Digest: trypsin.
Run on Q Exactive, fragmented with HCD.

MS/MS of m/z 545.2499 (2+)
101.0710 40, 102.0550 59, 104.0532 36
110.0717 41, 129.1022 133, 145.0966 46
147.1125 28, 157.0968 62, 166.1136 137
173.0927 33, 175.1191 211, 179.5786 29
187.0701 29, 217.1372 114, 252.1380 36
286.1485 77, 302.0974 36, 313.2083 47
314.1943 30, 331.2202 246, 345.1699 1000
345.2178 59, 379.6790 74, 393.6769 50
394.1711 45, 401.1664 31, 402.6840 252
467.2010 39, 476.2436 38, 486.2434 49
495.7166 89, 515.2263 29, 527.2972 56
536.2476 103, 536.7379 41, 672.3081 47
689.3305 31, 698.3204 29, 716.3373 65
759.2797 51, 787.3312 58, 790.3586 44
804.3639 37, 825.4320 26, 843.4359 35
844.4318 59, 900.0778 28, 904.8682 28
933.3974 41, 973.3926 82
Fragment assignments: 175.12 = y1 +R, 331.22 = y2 +R, 689.33 = y6, 345.17 = y6^2, 804.36 = y7 +N(deam), 402.68 = y7^2, 933.40 = y8 +E, 467.20 = y8^2, 495.72 = y9^2 +G, 157.10 = b2 +VG, 401.17 = b4 +EN(deam), 759.28 = b8, 313.21 = y2-H2O, 314.19 = y2-NH3, 486.24 = y4-NH3, 672.31 = y6-NH3, 787.33 = y7-NH3, 393.68 = y7-H2O^2, 394.17 = y7-NH3^2, 973.39 = y9-NH3, 129.10 = a2, 536.25 = prec-H2O^2, 536.74 = prec-NH3^2, 187.07 = int GE, 302.10 = int GEN(deam), 102.06 = Imm-E
Assignment: VGEN(deam)GEGDRR, very high, 99%
Molecular formula: C41H68N16O19 | Monoisotopic mass: 1088.4847 Da | Matched intensity: 71% | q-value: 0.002 | Order taken from the database: G5-D8